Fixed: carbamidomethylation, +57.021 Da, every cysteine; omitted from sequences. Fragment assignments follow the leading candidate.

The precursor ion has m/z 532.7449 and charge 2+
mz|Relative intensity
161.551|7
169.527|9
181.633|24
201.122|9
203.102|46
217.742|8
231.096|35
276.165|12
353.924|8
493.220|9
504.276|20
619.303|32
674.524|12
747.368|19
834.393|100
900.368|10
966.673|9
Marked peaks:
834.393,y7
203.102,a2
231.096,b2
619.303,y5
504.276,y4
747.368,y6
276.165,y2
Possible identities:
- TESQDVETR, very strong
Modifications: none; Calculated mass: 1063.4782 Da; Error: -2.8 ppm; Backbone bonds with an ion: 5 of 8; Protein match: DNA polymerase epsilon subunit D (DPB4, Q04603); Position in protein: 181-189; Organism: Saccharomyces cerevisiae

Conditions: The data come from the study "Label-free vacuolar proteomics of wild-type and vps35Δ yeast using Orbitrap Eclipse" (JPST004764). The material is from Saccharomyces cerevisiae. Recorded for this sample: strain: BY4741; material: isolated vacuoles; genotype: vps35 deletion; time: stationary phase. Digested with trypsin. Measured on Orbitrap Eclipse (HCD).